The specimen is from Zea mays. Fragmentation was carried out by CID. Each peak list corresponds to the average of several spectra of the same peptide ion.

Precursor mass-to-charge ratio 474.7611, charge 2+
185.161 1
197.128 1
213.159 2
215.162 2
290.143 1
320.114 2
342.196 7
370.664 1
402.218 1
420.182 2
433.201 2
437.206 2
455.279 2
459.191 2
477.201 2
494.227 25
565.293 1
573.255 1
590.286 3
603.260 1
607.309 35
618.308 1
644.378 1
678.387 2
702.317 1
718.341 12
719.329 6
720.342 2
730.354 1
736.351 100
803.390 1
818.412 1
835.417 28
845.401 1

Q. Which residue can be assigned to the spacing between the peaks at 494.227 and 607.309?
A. The match is leucine or isoleucine (L/I): gap 113.082, residue mass 113.084.

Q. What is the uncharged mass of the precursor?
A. By the relation M = (m/z − 1.00728) × 2, M is 947.508 Da.

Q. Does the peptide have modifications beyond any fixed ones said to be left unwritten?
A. No modification to report.

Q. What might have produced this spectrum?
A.
#1 LVELGFDR | high

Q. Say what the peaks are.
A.
290.143  y2
437.206  y3
494.227  y4
607.309  y5
736.351  y6
835.417  y7
213.159  b2
342.196  b3
455.279  b4
420.182  y3-NH3
477.201  y4-NH3
590.286  y5-NH3
718.341  y6-H2O
719.329  y6-NH3
185.161  a2
320.114  int GFD
433.201  int LGFD
720.342  y6-NH3 isotope

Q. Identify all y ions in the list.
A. y2, y3, y4, y5, y6 and y7.